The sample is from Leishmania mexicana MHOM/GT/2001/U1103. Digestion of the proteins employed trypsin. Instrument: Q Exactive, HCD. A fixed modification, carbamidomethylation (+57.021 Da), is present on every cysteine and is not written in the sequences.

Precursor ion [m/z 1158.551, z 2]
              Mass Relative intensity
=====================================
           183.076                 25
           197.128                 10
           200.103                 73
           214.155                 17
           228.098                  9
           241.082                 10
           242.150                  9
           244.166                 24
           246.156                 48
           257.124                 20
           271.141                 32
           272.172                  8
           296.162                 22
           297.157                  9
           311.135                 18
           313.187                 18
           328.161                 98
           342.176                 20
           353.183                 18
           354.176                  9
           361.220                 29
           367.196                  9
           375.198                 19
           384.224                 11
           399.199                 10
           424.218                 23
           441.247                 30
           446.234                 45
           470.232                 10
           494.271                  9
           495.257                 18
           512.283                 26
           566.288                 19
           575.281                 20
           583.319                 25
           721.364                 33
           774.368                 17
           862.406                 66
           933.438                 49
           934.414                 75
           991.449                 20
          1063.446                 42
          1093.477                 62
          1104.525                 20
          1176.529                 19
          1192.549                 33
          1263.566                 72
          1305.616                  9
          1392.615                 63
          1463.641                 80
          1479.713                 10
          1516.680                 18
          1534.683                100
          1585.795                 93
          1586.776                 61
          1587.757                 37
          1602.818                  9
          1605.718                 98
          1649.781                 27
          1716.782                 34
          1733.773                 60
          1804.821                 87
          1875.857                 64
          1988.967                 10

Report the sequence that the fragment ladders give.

The 2+ precursor at m/z 1158.551 corresponds to a neutral mass of 2315.087 Da.

y ladder as read from the C-terminus, with water plus a proton (19.018) as the base:
y2 246.156: +227.138 = a gap, perhaps A + R, or L/I + N, or Q + V
y3 375.198: +129.042 = E
y4 446.234: +71.036 = A
y5 575.281: +129.047 = E
y7 774.368: +199.087 = a gap, perhaps A + Q
y8 934.414: +160.046 = C(+57.02)
y9 1063.446: +129.032 = E
y10 1176.529: +113.083 = L/I
y11 1263.566: +87.037 = S
y12 1392.615: +129.049 = E
y13 1463.641: +71.026 = A
y14 1534.683: +71.042 = A
y15 1605.718: +71.035 = A
y16 1733.773: +128.055 = Q
y17 1804.821: +71.048 = A
y18 1875.857: +71.036 = A
Whole peptide (MH+) minus the last y ion: 440.24 = residues left unassigned

b ions in order from the N-terminus, measured from a proton (1.007):
b2 200.103: +199.096 = a gap, perhaps A + Q
b3 328.161: +128.058 = Q
b4 441.247: +113.086 = L/I
b5 512.283: +71.036 = A
b6 583.319: +71.036 = A

So far the sequence reads [199.096 Da]QLAAQAAAESLEC[199.087 Da]EAE[227.138 Da], with masses in place of the unread parts. Each L may be isoleucine.

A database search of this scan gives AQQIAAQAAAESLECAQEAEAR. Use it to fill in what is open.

199.096 = AQ (calculated 199.096)
199.087 = AQ (calculated 199.096)
227.138 = AR (calculated 227.138)
Peptide mass: 2315.081 Da (calculated).

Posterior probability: 99%
Marked peaks: 183.076 -> b2-17, 200.103 -> b2, 214.155 -> int QI-28, 242.150 -> int QI, 246.156 -> y2, 257.124 -> int QQ, 271.141 -> int AAQ, 311.135 -> b3-17, 313.187 -> int QIA, 328.161 -> b3, 342.176 -> int AAQA, 375.198 -> y3, 384.224 -> int QIAA, 424.218 -> b4-17, 441.247 -> b4, 446.234 -> y4, 494.271 -> b5-18, 495.257 -> b5-17, 512.283 -> b5, 566.288 -> b6-17, 575.281 -> y5, 583.319 -> b6, 774.368 -> y7, 934.414 -> y8, 1063.446 -> y9, 1176.529 -> y10, 1263.566 -> y11, 1392.615 -> y12, 1463.641 -> y13, 1516.680 -> y14-18, 1534.683 -> y14, 1605.718 -> y15, 1733.773 -> y16, 1804.821 -> y17, 1875.857 -> y18